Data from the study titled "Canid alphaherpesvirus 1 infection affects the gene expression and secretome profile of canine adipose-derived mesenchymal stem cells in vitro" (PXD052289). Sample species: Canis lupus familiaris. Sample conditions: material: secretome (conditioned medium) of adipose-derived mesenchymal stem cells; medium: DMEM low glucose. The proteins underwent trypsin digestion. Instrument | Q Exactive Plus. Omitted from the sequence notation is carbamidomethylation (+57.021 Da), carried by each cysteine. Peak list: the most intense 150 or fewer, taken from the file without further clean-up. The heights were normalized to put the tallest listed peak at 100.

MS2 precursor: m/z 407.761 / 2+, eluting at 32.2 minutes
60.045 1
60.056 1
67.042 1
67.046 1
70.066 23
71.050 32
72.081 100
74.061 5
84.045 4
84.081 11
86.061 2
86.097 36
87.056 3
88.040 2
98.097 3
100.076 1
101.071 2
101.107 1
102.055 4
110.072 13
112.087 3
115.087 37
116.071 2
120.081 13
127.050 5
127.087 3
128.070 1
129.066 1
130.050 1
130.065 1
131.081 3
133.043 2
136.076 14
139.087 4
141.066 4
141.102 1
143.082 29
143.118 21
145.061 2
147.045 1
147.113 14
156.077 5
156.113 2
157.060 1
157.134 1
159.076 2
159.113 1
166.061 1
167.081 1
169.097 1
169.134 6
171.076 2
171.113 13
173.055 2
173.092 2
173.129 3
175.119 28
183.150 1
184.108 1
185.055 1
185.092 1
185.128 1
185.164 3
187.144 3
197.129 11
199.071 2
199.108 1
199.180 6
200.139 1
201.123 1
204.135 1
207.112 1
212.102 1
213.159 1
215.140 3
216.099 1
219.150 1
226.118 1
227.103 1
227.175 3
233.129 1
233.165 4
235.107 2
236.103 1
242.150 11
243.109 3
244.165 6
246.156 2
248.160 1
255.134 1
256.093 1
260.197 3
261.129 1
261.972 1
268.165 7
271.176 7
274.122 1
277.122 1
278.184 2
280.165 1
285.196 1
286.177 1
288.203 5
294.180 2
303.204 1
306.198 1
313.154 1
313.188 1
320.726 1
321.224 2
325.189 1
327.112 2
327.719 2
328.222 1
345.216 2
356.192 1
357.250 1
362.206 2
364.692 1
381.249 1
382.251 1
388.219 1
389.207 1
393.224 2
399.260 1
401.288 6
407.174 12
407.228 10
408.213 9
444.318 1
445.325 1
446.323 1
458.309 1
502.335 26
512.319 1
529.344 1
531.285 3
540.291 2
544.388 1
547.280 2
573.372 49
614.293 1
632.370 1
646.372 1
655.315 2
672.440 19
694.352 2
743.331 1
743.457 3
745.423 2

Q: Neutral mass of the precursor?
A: 813.507 Da, which is the difference m/z − 1.00728 multiplied by 2.

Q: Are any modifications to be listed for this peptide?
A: No, none to report.

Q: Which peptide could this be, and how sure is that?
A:
1. AAVATLLR - 99%

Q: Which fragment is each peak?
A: 175.119 (y(1)); 288.203 (y(2)); 401.288 (y(3)); 502.335 (y(4)); 573.372 (y(5)); 672.440 (y(6)); 143.082 (b(2)); 242.150 (b(3)); 313.188 (b(4)); 271.176 (y(2)-NH3); 278.184 (y(5)-H2O^2); 327.719 (y(6)-H2O^2); 115.087 (a(2)); 143.118 (AV-CO internal); 171.113 (AV internal); 173.092 (AT internal); 187.144 (TL-CO internal); 197.129 (TL-H2O internal); 199.180 (LL-CO internal); 215.140 (TL internal); 227.175 (LL internal); 268.165 (ATL-H2O internal); 286.177 (ATL internal); 328.222 (TLL internal); 399.260 (ATLL internal); 72.081 (imm V); 74.061 (imm T); 86.097 (imm L/I); 112.087 (imm R-NH3)

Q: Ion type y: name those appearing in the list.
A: y1, y2, y3, y4, y5 and y6.